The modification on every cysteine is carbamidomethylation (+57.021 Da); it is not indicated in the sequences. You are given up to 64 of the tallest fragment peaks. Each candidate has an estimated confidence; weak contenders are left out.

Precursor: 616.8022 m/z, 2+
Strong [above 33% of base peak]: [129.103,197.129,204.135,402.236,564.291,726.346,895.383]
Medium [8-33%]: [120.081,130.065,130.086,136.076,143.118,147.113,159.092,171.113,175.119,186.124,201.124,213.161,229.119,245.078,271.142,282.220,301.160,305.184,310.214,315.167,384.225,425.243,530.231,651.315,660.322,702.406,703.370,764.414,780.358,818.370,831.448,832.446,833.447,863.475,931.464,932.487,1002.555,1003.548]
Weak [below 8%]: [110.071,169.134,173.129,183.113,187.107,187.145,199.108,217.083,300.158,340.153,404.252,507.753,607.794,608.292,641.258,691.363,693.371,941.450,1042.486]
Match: [Gln->pyro-Glu]-QIIDESCSLGK (confidence 90%)
Theoretical neutral mass: 1231.5755 Da
Intensity explained: 34%
Backbone bonds with an ion: 6 of 10
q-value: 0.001
Observed mass: 1231.590 Da
Stretches of unproven order: Q1-I3, S6-C7, S8-L9
Explained peaks:
* 129.103 = y1-18
* 130.086 = y1-17
* 147.113 = y1
* 186.124 = y2-18
* 187.107 = y2-17
* 197.129 = a2
* 204.135 = y2
* 310.214 = a3
* 404.252 = y4
* 607.794 = p-18(2+)
* 608.292 = p-18(2+) M+1
* 651.315 = y6
* 780.358 = y7
* 895.383 = y8

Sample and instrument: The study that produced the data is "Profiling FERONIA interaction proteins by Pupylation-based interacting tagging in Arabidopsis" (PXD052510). The sample under study is from Arabidopsis thaliana. Sample conditions: strain: Col-0; extract: anti-FLAG immunoprecipitation of pupylated proteins. The protein sample was treated with trypsin for digestion. MS/MS on Orbitrap Fusion Lumos, fragmentation by HCD.